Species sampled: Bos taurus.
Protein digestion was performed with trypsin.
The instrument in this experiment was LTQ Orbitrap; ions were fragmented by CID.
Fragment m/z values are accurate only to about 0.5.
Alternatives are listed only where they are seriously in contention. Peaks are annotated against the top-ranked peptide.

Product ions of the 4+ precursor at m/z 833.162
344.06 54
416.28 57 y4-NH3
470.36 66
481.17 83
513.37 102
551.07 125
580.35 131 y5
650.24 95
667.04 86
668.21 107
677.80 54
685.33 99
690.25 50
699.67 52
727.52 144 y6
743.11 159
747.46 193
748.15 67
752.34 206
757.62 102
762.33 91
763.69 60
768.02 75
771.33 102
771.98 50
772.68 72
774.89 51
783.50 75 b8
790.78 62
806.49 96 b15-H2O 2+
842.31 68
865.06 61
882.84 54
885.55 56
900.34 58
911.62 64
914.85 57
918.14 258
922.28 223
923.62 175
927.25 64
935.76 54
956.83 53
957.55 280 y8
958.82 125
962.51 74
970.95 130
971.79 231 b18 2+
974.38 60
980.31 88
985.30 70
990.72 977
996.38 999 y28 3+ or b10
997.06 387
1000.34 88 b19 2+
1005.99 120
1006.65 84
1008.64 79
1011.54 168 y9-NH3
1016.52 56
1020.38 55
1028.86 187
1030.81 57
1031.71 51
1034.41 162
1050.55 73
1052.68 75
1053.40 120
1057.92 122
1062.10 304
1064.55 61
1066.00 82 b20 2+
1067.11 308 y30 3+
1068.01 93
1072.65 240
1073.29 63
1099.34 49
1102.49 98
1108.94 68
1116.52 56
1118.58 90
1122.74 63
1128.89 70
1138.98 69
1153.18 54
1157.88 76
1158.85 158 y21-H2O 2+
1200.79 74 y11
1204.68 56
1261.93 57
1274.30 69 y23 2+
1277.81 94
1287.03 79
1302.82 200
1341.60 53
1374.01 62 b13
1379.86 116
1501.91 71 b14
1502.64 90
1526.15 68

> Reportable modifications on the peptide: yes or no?
No.

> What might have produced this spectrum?
  MVIPGGIDVNTYLQKPSQGMTAADDFFQGTK [99%]

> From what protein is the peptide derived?
Dihydropyrimidinase-related protein 1 (CRMP1, A0AAA9TEG5), residues 178 to 208.

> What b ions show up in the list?
b8, b13, b14, b18, b19 and b20.

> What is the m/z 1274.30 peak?
Peak at m/z 1274.30, assigned y23 2+: the last 23 residues (VNTYLQKPSQGMTAADDFFQGTK), charge 2+.